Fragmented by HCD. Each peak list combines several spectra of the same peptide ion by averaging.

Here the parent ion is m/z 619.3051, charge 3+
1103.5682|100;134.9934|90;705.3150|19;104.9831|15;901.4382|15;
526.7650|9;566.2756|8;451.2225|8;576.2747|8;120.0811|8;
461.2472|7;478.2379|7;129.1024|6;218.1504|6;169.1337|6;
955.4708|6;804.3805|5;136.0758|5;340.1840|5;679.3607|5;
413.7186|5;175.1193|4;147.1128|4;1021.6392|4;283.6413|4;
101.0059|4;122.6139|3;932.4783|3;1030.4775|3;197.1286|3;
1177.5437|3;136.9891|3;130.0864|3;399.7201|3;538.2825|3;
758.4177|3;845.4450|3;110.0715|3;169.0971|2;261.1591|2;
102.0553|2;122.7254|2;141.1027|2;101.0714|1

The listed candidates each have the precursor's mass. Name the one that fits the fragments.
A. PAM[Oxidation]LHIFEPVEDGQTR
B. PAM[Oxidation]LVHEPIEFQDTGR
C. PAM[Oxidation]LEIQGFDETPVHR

A
Matched b and y fragment ions: 18 for A, 3 for B and 2 for C.

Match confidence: 0.99
Peak identities: {"175.1193": "y1 +R", "461.2472": "y4 +GQT", "576.2747": "y5 +D", "705.3150": "y6 +E", "804.3805": "y7 +V", "901.4382": "y8 +P", "451.2225": "y8²⁺", "1030.4775": "y9 +E", "1177.5437": "y10 +F", "169.0971": "b2 +PA", "566.2756": "b5 +M[Oxidation]LH", "283.6413": "b5²⁺", "679.3607": "b6 +I", "340.1840": "b6²⁺", "413.7186": "b7²⁺ +F", "955.4708": "b8 +E", "478.2379": "b8²⁺", "526.7650": "b9²⁺ +P", "141.1027": "a2", "538.2825": "a5", "101.0714": "Imm-Q", "102.0553": "Imm-E", "110.0715": "Imm-H", "120.0811": "Imm-F"}